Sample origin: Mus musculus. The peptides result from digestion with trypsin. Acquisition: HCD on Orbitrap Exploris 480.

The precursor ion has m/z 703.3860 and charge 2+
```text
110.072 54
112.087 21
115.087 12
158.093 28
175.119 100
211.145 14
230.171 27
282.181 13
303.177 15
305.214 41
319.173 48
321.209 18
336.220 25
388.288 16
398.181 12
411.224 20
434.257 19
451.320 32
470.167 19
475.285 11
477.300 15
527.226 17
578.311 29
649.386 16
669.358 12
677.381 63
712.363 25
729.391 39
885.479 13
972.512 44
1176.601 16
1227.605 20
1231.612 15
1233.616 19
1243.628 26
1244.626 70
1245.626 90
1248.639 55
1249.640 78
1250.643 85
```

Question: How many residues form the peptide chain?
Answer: The peptide has 11 residues.

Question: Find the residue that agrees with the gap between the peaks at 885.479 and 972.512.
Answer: The difference is 87.033, which corresponds to serine (S), residue mass 87.032.

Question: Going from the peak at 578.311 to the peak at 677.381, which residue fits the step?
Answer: The separation is 99.070, consistent with valine (V) at residue mass 99.068.

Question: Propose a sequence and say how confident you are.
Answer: (+304.21)-ESGVPLAEGSR [near certain, 99%]

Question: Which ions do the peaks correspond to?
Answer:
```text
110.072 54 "n/a"
112.087 21 "immonium R-17"
115.087 12 "n/a"
158.093 28 "y_1-17"
175.119 100 "y_1"
211.145 14 "n/a"
230.171 27 "n/a"
282.181 13 "int(PLA)"
303.177 15 "n/a"
305.214 41 "whole tag"
319.173 48 "y_3"
321.209 18 "n/a"
336.220 25 "n/a"
388.288 16 "n/a"
398.181 12 "n/a"
411.224 20 "int(PLAE)"
434.257 19 "b_1"
451.320 32 "n/a"
470.167 19 "n/a"
475.285 11 "n/a"
477.300 15 "n/a"
527.226 17 "n/a"
578.311 29 "b_3"
649.386 16 "a_4"
669.358 12 "n/a"
677.381 63 "b_4"
712.363 25 "y_7-17"
729.391 39 "y_7"
885.479 13 "y_9"
972.512 44 "y_10"
1176.601 16 "n/a"
1227.605 20 "n/a"
1231.612 15 "n/a"
1233.616 19 "n/a"
1243.628 26 "n/a"
1244.626 70 "n/a"
1245.626 90 "n/a"
1248.639 55 "n/a"
1249.640 78 "n/a"
1250.643 85 "n/a"
```

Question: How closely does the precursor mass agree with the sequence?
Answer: Theoretical m/z 703.3840; mass error +2.9 ppm.